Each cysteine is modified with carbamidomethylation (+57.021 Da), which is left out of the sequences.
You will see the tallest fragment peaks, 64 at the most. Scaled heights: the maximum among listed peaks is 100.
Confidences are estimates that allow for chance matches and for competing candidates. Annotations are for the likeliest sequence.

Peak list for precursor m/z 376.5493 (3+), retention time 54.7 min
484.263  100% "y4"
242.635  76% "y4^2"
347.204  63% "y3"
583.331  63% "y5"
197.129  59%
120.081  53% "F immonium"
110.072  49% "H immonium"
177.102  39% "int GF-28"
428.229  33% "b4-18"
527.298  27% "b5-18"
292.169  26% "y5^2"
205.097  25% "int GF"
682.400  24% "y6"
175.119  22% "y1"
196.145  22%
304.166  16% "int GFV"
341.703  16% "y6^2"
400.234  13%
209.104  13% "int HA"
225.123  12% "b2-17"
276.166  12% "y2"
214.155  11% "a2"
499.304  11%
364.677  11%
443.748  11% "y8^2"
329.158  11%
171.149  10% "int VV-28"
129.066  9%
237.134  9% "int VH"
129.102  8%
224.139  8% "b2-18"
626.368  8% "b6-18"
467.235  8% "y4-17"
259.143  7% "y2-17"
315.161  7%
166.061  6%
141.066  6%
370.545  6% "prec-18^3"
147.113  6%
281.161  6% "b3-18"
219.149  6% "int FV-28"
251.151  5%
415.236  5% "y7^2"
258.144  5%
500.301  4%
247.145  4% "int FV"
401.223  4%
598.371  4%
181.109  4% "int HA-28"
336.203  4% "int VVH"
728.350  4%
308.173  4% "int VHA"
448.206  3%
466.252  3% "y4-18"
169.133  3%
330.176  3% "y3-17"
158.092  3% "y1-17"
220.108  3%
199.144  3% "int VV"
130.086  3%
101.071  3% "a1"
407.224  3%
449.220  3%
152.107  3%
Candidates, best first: {"QLGFVVHATR": "99%"}
Molecular formula: C51H82N16O13
Calculated monoisotopic mass: 1126.6247 Da
Precursor error: +1.2 ppm
Intensity explained: 79%
Cleavages seen: 8 of 9
Source protein: CheW-like protein (HCBAA847_2082, A0AAI8QHZ8)
Residues: 106-115
Species: Helicobacter cinaedi
Order not shown by the fragments: Q1-L2

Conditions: The sample was obtained from Helicobacter cinaedi CCUG 18818 = ATCC BAA-847. Sample conditions: strain: ATCC BAA-847. The protease here was trypsin. MS used: Q Exactive HF.